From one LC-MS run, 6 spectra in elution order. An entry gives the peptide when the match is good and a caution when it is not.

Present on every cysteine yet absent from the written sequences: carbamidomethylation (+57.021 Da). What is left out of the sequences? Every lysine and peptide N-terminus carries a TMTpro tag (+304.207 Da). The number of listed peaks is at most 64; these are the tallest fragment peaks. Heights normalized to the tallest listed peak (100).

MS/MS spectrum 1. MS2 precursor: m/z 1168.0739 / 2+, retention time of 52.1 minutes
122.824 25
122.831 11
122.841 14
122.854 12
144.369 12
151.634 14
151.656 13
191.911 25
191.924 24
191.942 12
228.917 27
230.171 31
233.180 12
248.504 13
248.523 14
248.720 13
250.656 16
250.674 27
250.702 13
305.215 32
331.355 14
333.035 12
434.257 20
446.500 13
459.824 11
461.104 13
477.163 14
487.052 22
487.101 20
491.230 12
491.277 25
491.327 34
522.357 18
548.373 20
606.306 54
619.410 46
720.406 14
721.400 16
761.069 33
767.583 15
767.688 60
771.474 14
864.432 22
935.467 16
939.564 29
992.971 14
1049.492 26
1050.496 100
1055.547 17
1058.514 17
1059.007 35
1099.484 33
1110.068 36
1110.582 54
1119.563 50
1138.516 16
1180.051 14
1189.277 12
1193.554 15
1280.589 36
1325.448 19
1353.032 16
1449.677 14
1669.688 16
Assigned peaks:
522.357  y2 +KA
619.410  y3 +P
1055.547  y7
434.257  b1 +E
491.277  b2 +G
606.306  b3 +D
1138.516  b9
1280.589  b11 +AA
305.215  intact tag
Putative IDs:
  EGDGSATTDAAPATS[Phospho]PKA | 70%
  EGDGSATTDAAPAT[Phospho]SPKA | 5%
The fragments leave the site open.

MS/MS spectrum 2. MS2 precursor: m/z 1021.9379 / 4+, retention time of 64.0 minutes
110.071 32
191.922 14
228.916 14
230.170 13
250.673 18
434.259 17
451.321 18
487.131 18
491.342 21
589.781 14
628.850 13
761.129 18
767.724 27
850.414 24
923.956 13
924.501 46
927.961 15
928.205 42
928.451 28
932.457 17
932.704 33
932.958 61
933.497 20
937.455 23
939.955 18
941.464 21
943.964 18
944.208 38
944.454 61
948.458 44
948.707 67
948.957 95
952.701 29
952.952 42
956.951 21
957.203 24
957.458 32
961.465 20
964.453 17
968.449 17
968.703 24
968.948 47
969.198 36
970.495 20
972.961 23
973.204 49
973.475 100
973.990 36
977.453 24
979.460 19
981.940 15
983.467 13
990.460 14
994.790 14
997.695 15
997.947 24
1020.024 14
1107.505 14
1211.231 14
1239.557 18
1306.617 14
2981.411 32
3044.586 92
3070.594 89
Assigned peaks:
451.321  y1 +K
434.259  b1 +E
850.414  b5
979.460  b6 +E
1107.505  b7 +Q
1306.617  b9 +AQ
110.071  H immonium
Putative IDs:
  ETEGEEQAQYM[Oxidation]HVGS[Phospho]CQHLS[Phospho]S[Phospho]SAEELRK | 15%
  ETEGEEQAQYM[Oxidation]HVGSCQHLS[Phospho]S[Phospho]S[Phospho]AEELRK | 10%
  ETEGEEQAQYM[Oxidation]HVGS[Phospho]CQHLS[Phospho]SS[Phospho]AEELRK | 10%
  ETEGEEQAQYM[Oxidation]HVGS[Phospho]CQHLSS[Phospho]S[Phospho]AEELRK | 5%
The fragments leave the site open.

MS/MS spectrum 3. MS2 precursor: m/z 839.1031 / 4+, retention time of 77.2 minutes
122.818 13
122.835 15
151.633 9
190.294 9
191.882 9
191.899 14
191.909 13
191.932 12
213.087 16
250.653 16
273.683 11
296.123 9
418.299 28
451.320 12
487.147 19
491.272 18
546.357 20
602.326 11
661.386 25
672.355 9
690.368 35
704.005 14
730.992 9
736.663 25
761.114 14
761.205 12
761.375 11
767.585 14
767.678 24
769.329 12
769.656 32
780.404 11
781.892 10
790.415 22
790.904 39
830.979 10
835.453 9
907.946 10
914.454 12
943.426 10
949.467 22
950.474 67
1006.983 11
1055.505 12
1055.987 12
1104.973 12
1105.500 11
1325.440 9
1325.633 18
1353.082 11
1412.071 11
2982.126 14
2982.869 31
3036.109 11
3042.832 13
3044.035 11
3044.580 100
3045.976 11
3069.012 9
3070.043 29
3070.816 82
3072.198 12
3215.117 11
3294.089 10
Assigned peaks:
690.368  y6
418.299  b1 +L
546.357  b2 +Q
661.386  b3 +D
835.453  b5 +SS
950.474  b6 +D
672.355  y6-H2O
780.404  y14-H3PO4++
Putative IDs:
  LQDSSDPDT[Phospho]GS[Phospho]EEEVSSRLS[Phospho]PPHSPR | 35%
  LQDSSDPDTGSEEEVS[Phospho]S[Phospho]RLS[Phospho]PPHSPR | 10%
  LQDSSDPDTGS[Phospho]EEEVSS[Phospho]RLS[Phospho]PPHSPR | 5%
  LQDSSDPDTGS[Phospho]EEEVS[Phospho]SRLS[Phospho]PPHSPR | 5%
The fragments leave the site open.

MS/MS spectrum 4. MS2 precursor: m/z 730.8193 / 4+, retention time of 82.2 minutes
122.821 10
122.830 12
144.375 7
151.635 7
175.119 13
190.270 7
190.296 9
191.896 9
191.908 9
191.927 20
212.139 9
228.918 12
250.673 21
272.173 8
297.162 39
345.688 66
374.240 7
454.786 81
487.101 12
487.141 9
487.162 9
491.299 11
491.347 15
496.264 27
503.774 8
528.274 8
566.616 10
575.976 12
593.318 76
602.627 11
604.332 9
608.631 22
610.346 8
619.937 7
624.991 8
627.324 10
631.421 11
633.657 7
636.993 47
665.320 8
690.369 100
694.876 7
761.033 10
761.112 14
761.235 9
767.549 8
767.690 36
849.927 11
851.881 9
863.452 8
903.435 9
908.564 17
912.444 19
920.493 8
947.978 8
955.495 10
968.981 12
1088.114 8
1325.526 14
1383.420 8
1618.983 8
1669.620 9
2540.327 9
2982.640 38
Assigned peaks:
175.119  y1 +R
496.264  y4 +PSH
593.318  y5 +P
297.162  y5++
690.369  y6 +P
345.688  y6++
631.421  b3 +GLR
503.774  b6++ +PPT[Phospho]
908.564  b6-H3PO4
454.786  b6-H3PO4++
Putative IDs:
  GLRPPT[Phospho]PTPSGGS[Phospho]GS[Phospho]GS[Phospho]LPPPSHR | 15%
  GLRPPT[Phospho]PT[Phospho]PS[Phospho]GGSGS[Phospho]GSLPPPSHR | 10%
  GLRPPT[Phospho]PT[Phospho]PSGGS[Phospho]GSGS[Phospho]LPPPSHR | 10%
  GLRPPT[Phospho]PT[Phospho]PSGGSGS[Phospho]GS[Phospho]LPPPSHR | 10%
The fragments leave the site open.

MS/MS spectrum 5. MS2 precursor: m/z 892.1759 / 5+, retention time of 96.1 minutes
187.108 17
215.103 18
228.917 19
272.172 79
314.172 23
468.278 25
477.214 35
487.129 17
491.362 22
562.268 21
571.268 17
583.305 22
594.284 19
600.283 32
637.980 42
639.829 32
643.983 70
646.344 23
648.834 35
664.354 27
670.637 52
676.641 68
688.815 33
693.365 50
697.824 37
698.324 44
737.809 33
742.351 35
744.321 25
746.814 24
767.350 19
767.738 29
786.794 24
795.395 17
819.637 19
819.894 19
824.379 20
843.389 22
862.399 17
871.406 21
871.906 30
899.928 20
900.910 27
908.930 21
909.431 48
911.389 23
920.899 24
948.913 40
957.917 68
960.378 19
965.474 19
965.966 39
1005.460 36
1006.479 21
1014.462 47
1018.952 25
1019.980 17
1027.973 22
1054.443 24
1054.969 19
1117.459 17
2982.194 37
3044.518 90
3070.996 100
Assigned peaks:
272.172  y2 +PR
744.321  y6
786.794  y13++
468.278  b1 +Y
583.305  b2 +D
742.351  b7++
843.389  b9++ +SD
957.917  b11++ +DN
1014.462  b12++ +L
646.344  y6-H3PO4
562.268  y10-H3PO4++
737.809  y13-H3PO4++
960.378  y17-H3PO4++
767.350  b4-H3PO4
824.379  b5-H3PO4
693.365  b7-H3PO4++
908.930  b11-H3PO4++
948.913  b11-H2O++
965.474  b12-H3PO4++
1005.460  b12-H2O++
314.172  int(VVD)
Putative IDs:
  YDS[Phospho]DGEKSDDNLVVDVSNEDPSS[Phospho]PRGS[Phospho]PAHS[Phospho]PR | 40%
  YDS[Phospho]DGEKSDDNLVVDVS[Phospho]NEDPSS[Phospho]PRGSPAHS[Phospho]PR | 20%
  YDS[Phospho]DGEKSDDNLVVDVS[Phospho]NEDPSSPRGS[Phospho]PAHS[Phospho]PR | 10%
  YDS[Phospho]DGEKSDDNLVVDVSNEDPS[Phospho]S[Phospho]PRGSPAHS[Phospho]PR | 10%
The fragments leave the site open.

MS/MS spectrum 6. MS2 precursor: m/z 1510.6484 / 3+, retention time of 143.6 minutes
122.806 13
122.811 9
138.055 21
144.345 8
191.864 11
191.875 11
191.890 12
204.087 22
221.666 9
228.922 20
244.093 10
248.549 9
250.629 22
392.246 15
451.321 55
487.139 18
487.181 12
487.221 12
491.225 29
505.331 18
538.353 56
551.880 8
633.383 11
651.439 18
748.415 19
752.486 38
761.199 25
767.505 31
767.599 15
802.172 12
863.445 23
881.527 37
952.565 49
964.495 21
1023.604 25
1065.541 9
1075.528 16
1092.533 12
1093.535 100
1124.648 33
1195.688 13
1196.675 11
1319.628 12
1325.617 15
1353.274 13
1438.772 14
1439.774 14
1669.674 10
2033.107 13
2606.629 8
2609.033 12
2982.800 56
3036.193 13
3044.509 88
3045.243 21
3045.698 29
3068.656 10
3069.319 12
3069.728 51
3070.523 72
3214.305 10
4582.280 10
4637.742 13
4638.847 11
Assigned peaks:
451.321  y1 +K
538.353  y2 +S
651.439  y3 +L
752.486  y4 +T
881.527  y5 +E
952.565  y6 +A
1023.604  y7 +A
1124.648  y8 +T
1195.688  y9 +A
1438.772  y11 +DQ
392.246  b1 +S
505.331  b2 +L
748.415  b4 +QD
863.445  b5 +D
964.495  b6 +T
1093.535  b7 +E
1319.628  b9 +PE
1075.528  b7-H2O
1065.541  a7
244.093  int(QD)
1439.774  y11 isotope
Putative IDs:
  SLQDDTEPENGS[Phospho]DIS[Phospho]S[Phospho]AENEQTEADQATAAETLSK | 35%
  SLQDDTEPENGS[Phospho]DIS[Phospho]SAENEQT[Phospho]EADQATAAETLSK | 20%
  SLQDDTEPENGS[Phospho]DISS[Phospho]AENEQT[Phospho]EADQATAAETLSK | 20%
  SLQDDTEPENGSDIS[Phospho]S[Phospho]AENEQT[Phospho]EADQATAAETLSK | 15%
The fragments leave the site open.

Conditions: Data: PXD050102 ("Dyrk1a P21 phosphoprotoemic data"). Origin (species): Mus musculus. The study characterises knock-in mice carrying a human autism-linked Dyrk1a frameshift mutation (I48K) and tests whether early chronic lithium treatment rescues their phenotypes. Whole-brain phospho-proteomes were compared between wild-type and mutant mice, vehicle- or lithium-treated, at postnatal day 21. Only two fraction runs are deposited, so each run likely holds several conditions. Whole brains snap-frozen, trypsin-digested, fractionated by solid-phase extraction; phosphopeptides enriched by site-specific antibody immunoaffinity (protein A beads); LC-MS/MS on Orbitrap Fusion. Experimental condition: material: whole brain; time: postnatal day 21; extract: phosphopeptide immunoaffinity enrichment. Digest: trypsin. Fragmentation: HCD; instrument: Orbitrap Fusion.